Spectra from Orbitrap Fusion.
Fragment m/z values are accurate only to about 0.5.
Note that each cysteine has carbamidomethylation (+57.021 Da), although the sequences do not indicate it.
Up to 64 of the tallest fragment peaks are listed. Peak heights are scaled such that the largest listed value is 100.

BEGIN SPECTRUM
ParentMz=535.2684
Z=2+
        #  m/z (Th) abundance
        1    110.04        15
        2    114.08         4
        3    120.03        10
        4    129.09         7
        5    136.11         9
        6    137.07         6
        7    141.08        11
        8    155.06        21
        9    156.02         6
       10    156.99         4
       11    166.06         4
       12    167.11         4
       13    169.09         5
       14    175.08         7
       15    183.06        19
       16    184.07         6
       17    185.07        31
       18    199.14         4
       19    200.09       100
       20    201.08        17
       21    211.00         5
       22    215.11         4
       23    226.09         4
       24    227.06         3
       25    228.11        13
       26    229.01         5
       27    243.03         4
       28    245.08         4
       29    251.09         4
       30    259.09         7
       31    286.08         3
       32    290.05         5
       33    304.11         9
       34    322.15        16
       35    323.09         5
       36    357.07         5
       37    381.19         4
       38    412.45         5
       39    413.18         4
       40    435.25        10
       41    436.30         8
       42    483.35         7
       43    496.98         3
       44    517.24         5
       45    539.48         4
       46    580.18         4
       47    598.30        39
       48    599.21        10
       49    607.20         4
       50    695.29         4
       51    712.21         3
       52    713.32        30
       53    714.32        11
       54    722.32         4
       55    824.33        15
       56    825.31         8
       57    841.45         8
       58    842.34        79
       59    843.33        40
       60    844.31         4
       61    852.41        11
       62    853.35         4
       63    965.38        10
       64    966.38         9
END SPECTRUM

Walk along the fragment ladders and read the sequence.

Neutral precursor mass: 1068.522 Da, from m/z 535.2684 at charge 2+.

The y-ion series, read from the C-terminus, with a start of 19.018 (water plus a proton):
y(n) 185.07: +166.05 = a stretch of undetermined residues
y(n) 322.15: +137.08 = H
y(n) 435.25: +113.10 = L/I
y(n) 598.30: +163.05 = Y
y(n) 713.32: +115.02 = D
y(n) 842.34: +129.02 = E
Gap between the last y ion and the whole peptide (MH+): 227.19 = a gap that may be A + R, or K/Q + V, or L/I + N (this step gives no order)

Partial sequence: {227.19}EDYLH{166.05}. Mass does not tell L from I, so L stands for either.

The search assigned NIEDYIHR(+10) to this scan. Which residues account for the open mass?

Gap 227.19 -> NI (227.127)
Gap 166.05 -> R(+10) (166.109)
Total: 1068.523 Da calculated, 1068.522 Da from the precursor.

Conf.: very strong, 99%
Identified fragments:
Imm-H: 110.04
Imm-Y: 136.11
y1: 185.07
a2: 200.09
b2-NH3: 211.00
b2: 228.11
y2-H2O: 304.11
y2: 322.15
y3: 435.25
y4: 598.30
y4+i: 599.21
a5: 607.20
y5-H2O: 695.29
y5: 713.32
y5+i: 714.32
y6-H2O: 824.33
y6: 842.34
y6+i: 843.33